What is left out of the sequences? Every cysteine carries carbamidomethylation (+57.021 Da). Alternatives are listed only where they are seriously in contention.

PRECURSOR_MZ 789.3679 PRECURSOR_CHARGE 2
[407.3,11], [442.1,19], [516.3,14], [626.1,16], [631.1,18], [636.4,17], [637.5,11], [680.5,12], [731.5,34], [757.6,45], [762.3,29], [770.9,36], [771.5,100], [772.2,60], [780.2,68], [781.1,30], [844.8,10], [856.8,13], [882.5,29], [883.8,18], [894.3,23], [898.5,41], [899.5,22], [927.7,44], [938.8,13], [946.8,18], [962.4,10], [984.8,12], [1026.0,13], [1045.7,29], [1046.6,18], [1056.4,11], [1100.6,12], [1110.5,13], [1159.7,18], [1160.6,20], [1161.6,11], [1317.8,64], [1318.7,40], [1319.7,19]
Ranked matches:
1. IM[Oxidation]SANFDFNDFLK 99%
PTMs: oxidation on M2
Elemental formula: C72H104N16O22S
Monoisotopic mass: 1576.7232 Da
Mass error: -1.2 ppm
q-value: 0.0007
Precursor neutral mass: 1576.721 Da
Interpreted peaks:
y3: 407.3
b5-NH3: 516.3
y5: 636.4
b6: 680.5
prec-H2O^2+: 780.2
y7: 898.5
y7 isotope: 899.5
y8: 1045.7
y8 isotope: 1046.6
y9: 1159.7
y11: 1317.8

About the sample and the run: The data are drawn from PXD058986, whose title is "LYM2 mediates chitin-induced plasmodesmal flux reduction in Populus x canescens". The sample analysed here came from Populus tremula x Populus alba. The sample: strain: INRA 717-1B4; material: leaf; extract: chitin bead affinity pull-down, SDS-PAGE gel slice in-gel tryptic digest. Digestion enzyme: trypsin. Data were collected on LTQ Orbitrap Velos. MS2 resolution: low (0.5 m/z tolerance).